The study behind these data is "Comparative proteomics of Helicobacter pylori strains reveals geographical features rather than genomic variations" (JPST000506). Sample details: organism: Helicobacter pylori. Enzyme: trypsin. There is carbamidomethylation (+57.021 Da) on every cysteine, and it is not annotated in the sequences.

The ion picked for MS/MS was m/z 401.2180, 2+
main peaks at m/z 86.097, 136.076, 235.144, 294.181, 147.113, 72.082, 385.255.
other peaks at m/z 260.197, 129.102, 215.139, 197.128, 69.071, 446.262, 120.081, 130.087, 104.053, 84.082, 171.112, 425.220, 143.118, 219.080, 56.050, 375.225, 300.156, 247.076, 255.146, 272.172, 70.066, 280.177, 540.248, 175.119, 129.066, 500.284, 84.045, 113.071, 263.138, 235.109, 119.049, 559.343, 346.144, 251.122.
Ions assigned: 175.119 y1; 272.172 y2; 385.255 y3; 500.284 y4; 171.112 b2; 255.146 y2-NH3; 143.118 a2; 70.066 imm. P; 86.097 imm. L/I; 104.053 imm. M
Proposed peptide: IGMDLPR [very strong]
Modifications: none; Theoretical neutral mass: 800.4215 Da; Matched intensity: 37%; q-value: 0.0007